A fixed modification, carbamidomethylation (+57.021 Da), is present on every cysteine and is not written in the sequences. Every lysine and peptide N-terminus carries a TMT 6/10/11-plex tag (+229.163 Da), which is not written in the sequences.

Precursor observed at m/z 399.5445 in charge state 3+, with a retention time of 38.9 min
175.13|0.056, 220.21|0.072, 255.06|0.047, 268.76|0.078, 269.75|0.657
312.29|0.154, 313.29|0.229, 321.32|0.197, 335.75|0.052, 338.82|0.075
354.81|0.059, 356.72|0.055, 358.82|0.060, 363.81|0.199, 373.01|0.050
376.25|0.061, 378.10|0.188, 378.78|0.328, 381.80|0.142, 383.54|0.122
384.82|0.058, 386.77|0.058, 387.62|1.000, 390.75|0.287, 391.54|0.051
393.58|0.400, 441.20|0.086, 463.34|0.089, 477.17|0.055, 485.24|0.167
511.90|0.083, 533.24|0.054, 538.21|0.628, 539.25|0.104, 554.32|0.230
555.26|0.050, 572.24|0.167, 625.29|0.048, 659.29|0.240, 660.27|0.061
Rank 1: GPTSSPEHR - 99%
Modified residues: only the fixed ones
Chemical formula: C47[13C]4H82N15[15N]O17
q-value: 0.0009
Observed mass: 1195.612 Da
Order not fixed by the main ion series: G1-T3, E7-H8
Labelled peaks: 269.75 [y4^2]; 538.21 [y4]; 393.58 [precursor-H2O^3]; 378.78 [b6^2]; 659.29 [b5]; 313.29 [y5^2]; 321.32 [b5-H2O^2]; 485.24 [b3]; 572.24 [b4]; 539.25 [y4 13C]; 441.20 [y3]; 511.90 [b8^2]; 660.27 [b5 13C]; 175.13 [y1]; 356.72 [y6^2]; 625.29 [y5]

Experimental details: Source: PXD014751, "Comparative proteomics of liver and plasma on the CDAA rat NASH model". Biological source: Rattus norvegicus. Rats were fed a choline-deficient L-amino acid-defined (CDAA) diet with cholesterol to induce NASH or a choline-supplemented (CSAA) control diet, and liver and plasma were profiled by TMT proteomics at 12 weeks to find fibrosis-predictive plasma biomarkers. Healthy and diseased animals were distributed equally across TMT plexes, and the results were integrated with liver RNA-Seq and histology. Sample details: strain: Han Wistar (RjHan:WI); time: 12 weeks on diet; diet: CDAA and CSAA animals mixed in one TMT plex. Protease for the digest: trypsin. Spectra were recorded on Orbitrap Fusion Lumos using CID fragmentation. Low-resolution MS/MS; allow 0.5 m/z on fragment masses.